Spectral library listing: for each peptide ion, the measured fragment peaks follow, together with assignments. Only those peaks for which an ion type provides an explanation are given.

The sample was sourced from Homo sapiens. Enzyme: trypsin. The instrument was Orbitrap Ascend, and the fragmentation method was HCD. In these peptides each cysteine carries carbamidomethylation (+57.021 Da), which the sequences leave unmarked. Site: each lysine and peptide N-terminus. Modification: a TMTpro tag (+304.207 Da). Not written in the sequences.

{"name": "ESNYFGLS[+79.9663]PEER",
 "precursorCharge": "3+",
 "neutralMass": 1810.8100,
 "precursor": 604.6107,
 "mz_array": [120.081, 136.076, 158.092, 175.119, 205.097, 227.103, 265.632, 300.143, 304.161, 305.214, 356.685, 385.196, 406.262, 433.204, 434.257, 458.729, 503.278, 513.229, 521.289, 530.257, 599.278, 607.337, 617.323, 635.332, 679.245, 697.255, 712.362, 769.383, 780.386, 798.395, 867.360, 916.451, 928.438, 945.464, 985.458, 1002.485, 1014.428, 1079.512],
 "intensity_array": [92, 97, 2, 12, 3, 2, 5, 9, 14, 3, 4, 3, 2, 3, 16, 3, 7, 2, 10, 45, 25, 8, 6, 100, 2, 7, 17, 87, 3, 67, 20, 34, 2, 9, 3, 13, 7, 3],
 "ann": ["imm. F", "imm. Y", "y1-NH3", "y1", "internal FG", "internal PE", "y4++", "y5-H3PO4++", "y2", "cleaved tag", "y6-H3PO4++", "y7-H3PO4++", "a1", "y3", "b1", "y8-H3PO4++", "b2-H2O", "y4-NH3", "b2", "y4", "y5-H3PO4", "a3", "b3-H2O", "b3", "y5-H2O", "y5", "y6-H3PO4", "y7-H3PO4", "b4-H2O", "b4", "y7", "y8-H3PO4", "b5-NH3", "b5", "b6-NH3", "b6", "y8", "y9-H3PO4"]}
How sure: 99%

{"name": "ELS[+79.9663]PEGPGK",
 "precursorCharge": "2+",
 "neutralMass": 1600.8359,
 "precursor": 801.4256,
 "mz_array": [305.213, 406.262, 434.257, 451.319, 519.346, 547.341, 605.394, 616.362, 662.415, 713.416, 752.436, 773.445, 791.458, 792.419, 842.457, 870.500, 888.510, 899.478, 940.434, 957.533, 997.456, 1053.553, 1070.617],
 "intensity_array": [3, 3, 13, 4, 1, 6, 9, 28, 19, 1, 100, 2, 2, 3, 8, 2, 30, 4, 3, 4, 1, 1, 6],
 "ann": ["cleaved tag", "a1", "b1", "y1", "a2", "b2", "y3", "b3-H3PO4", "y4", "b4-H3PO4", "parent-H3PO4++", "y5-H2O", "y5", "parent-H2O++", "b5-H3PO4", "y6-H2O", "y6", "b6-H3PO4", "b5", "y7-H3PO4", "b6", "b8-H3PO4", "y8-H3PO4"]}
How sure: 99%

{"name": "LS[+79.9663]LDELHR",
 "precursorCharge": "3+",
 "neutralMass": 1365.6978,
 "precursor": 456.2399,
 "mz_array": [156.592, 157.108, 158.092, 175.119, 213.134, 268.650, 295.150, 305.214, 312.177, 335.169, 390.304, 407.254, 418.298, 423.581, 425.261, 487.320, 536.293, 554.304, 600.404, 669.331, 715.430, 844.473],
 "intensity_array": [7, 10, 5, 60, 9, 17, 4, 18, 41, 6, 6, 100, 30, 9, 34, 16, 13, 33, 15, 43, 37, 22],
 "ann": ["y2++", "y1-H2O", "y1-NH3", "y1", "y3++", "y4-H2O++", "y2-NH3", "cleaved tag", "y2", "y5++", "a1", "y3-H2O", "b1", "parent-H3PO4+++", "y3", "b2-H3PO4", "y4-H2O", "y4", "b3-H3PO4", "y5", "b4-H3PO4", "b5-H3PO4"]}
How sure: 99%

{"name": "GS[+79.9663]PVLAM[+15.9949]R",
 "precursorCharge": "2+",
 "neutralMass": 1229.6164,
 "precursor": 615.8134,
 "mz_array": [158.092, 175.119, 258.155, 329.193, 362.235, 393.191, 431.257, 442.277, 506.274, 529.232, 566.828, 583.816, 606.811, 627.379, 638.398, 697.360, 702.395, 725.354, 740.463, 810.443, 811.497, 838.437],
 "intensity_array": [3, 12, 3, 7, 4, 5, 48, 6, 4, 3, 48, 100, 5, 7, 49, 5, 23, 9, 5, 2, 4, 6],
 "ann": ["y1-NH3", "y1", "y2-CH4SO", "y3-CH4SO", "b1", "y3", "b2-H3PO4", "y4-CH4SO", "y4", "b2", "parent-H3PO4++", "parent-CH4SO++", "parent-H2O++", "b4-H3PO4", "y6-CH4SO", "a4", "y6", "b4", "b5-H3PO4", "a5", "b6-H3PO4", "b5"]}
How sure: 99%